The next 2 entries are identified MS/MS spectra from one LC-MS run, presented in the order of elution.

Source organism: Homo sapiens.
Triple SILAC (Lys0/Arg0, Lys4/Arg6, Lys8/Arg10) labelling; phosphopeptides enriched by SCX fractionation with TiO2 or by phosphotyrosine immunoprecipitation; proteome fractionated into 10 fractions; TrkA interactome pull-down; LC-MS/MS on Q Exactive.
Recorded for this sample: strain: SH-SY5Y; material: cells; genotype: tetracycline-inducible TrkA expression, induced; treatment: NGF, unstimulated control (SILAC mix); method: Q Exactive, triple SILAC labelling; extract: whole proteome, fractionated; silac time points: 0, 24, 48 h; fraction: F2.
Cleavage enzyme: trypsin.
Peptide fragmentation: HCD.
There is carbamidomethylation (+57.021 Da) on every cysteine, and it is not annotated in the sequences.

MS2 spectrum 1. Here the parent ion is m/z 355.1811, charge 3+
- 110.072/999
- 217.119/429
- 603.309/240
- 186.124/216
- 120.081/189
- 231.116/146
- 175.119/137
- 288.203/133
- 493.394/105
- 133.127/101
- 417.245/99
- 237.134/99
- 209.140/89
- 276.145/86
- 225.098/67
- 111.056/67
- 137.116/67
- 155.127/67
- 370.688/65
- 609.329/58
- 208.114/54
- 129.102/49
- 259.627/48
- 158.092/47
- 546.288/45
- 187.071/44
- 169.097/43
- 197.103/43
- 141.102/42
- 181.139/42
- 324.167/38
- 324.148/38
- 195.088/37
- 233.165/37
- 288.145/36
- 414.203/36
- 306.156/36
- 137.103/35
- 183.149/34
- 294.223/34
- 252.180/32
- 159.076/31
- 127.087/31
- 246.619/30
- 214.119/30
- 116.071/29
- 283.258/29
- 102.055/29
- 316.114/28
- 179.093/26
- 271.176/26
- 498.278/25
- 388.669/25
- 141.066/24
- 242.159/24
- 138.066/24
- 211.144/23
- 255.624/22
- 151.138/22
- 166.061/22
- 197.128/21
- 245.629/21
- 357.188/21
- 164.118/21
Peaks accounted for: 102.06 Imm-E; 110.07 Imm-H; 158.09 y1-NH3; 159.08 internal GE-CO; 175.12 y1; 187.07 internal GE; 195.09 internal HG; 197.10 internal SH-CO; 209.14 a2; 225.10 internal SH; 231.12 b4^2+; 237.13 b2; 259.63 b5^2+; 271.18 y2-NH3; 288.20 y2; 306.16 b3-H2O; 316.11 internal GEE; 324.15 b6^2+; 324.17 b3; 370.69 y6^2+; 388.67 b7^2+; 414.20 y7^2+; 417.25 y3; 546.29 y4; 603.31 y5
Top candidate: HVSHGEELR
Posterior probability: 0.99

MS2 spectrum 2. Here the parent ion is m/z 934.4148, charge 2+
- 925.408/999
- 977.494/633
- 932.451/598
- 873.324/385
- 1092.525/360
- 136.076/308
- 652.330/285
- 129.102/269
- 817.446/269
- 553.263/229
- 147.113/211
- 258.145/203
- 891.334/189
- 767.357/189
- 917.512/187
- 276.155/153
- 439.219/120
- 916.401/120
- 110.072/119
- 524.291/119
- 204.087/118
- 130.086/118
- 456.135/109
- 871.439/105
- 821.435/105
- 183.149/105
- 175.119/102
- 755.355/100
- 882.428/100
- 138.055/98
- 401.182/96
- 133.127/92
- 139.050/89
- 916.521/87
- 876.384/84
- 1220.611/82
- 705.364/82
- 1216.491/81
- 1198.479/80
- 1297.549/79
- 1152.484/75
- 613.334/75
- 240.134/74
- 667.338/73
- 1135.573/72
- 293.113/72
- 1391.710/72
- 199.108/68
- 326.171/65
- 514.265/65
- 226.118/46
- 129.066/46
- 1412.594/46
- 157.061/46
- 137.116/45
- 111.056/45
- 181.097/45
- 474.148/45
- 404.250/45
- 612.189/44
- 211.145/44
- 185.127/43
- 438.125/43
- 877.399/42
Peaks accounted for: 129.07 a2; 129.10 y1-H2O; 130.09 y1-NH3; 136.08 Imm-Y; 139.05 b2-H2O; 147.11 y1; 157.06 b2; 183.15 internal PI-CO; 211.15 internal PI; 258.15 y2-H2O; 276.16 y2; 293.11 internal YE; 326.17 internal DPI; 439.22 y3; 456.14 b5-H2O; 474.15 b5; 553.26 y4; 652.33 y5; 755.36 y13^2+; 767.36 y6; 873.32 b9-H2O; 876.38 y16-NH3^2+; 891.33 b9; 925.41 parent-H2O^2+; 977.49 y8; 1092.53 y9; 1198.48 b12-H2O; 1216.49 b12; 1220.61 y10; 1297.55 b13-H2O; 1412.59 b14-NH3
Top candidate: (ac)-GGSDDSSKDPIDVNYEK
Posterior probability: 0.99